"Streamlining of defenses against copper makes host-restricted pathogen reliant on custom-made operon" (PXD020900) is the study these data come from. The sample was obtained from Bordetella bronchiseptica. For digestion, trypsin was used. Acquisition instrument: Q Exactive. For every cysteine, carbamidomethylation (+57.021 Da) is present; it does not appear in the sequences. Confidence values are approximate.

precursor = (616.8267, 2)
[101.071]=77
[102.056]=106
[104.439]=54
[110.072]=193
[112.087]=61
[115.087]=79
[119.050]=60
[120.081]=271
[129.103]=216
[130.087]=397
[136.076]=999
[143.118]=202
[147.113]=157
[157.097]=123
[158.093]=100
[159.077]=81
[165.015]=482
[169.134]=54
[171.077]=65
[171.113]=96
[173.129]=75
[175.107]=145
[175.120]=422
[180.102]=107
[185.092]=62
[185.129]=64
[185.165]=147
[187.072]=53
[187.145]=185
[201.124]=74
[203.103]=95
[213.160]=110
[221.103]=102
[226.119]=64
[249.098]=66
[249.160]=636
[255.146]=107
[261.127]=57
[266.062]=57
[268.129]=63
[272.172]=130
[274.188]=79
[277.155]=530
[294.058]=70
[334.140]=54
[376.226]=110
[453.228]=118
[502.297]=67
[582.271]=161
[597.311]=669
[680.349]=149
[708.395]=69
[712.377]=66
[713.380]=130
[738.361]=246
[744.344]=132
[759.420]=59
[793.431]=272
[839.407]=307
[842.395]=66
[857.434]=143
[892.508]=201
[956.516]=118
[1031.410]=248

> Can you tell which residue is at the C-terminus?
R, arginine.

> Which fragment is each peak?
m/z 175.120: y1 +R
m/z 272.172: y2 +P
m/z 597.311: y5 +PNN
m/z 744.344: y6 +M(ox)
m/z 857.434: y7 +L
m/z 956.516: y8 +V
m/z 277.155: b2 +YL
m/z 376.226: b3 +V
m/z 158.093: y1-NH3
m/z 255.146: y2-NH3
m/z 680.349: y6-CH4SO
m/z 793.431: y7-CH4SO
m/z 892.508: y8-CH4SO
m/z 249.160: a2
m/z 112.087: imm(R-NH3)
m/z 136.076: imm(Y)

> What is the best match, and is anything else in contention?
YLVLM(ox)PNNPR
How sure: 99%

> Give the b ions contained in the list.
b2 and b3.

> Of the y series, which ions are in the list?
y1, y2, y5, y6, y7 and y8.

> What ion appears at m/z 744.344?
The ion y6 gives the peak at m/z 744.344; it corresponds to the last 6 residues (MPNNPR), charge 1+.

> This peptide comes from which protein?
Ribonuclease E (rne, A0A0H3LUC4), residues 125 to 134.